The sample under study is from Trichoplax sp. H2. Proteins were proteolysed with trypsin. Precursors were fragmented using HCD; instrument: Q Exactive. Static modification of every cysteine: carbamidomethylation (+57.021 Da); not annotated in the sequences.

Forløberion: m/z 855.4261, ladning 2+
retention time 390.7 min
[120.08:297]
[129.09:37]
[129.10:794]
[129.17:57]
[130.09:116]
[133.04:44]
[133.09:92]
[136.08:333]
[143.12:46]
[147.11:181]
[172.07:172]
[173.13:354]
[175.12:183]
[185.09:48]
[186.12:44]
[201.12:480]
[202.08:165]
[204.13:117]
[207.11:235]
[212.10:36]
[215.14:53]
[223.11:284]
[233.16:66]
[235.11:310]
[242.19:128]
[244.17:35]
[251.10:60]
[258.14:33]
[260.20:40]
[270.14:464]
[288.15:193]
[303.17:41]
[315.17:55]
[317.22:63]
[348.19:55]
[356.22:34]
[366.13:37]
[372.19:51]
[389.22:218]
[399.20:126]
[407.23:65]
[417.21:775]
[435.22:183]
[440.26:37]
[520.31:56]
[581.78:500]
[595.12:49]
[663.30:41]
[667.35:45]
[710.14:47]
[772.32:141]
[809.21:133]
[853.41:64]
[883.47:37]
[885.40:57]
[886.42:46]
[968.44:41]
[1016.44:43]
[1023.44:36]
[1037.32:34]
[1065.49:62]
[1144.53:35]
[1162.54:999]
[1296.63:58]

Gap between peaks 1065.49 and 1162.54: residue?
Delta = 97.05; match: proline (P) (residue mass 97.05).

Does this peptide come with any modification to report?
The answer is no.

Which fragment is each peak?
y1 +K	147.11
y5	667.35
y7 +GE	853.41
y8 +D	968.44
y9 +P	1065.49
y10 +P	1162.54
y10++	581.78
b2 +SI	201.12
b3 +S	288.15
b4 +F	435.22
y1-H2O	129.10
y1-NH3	130.09
y10-H2O	1144.53
b3-H2O	270.14
b4-H2O	417.21
a2	173.13
a4	407.23
internal SF-CO	207.11
internal SF	235.11
internal ISF	348.19
Imm-F	120.08

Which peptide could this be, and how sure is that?
#1 SISFIPPDGEFELMK (secure, 98%)

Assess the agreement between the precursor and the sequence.
Using the theoretical m/z of 855.4264, one obtains an error of -0.3 ppm.

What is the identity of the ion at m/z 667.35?
Assignment for m/z 667.35: y5, i.e. the last 5 residues (FELMK), charge 1+.

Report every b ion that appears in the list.
b2, b3 and b4.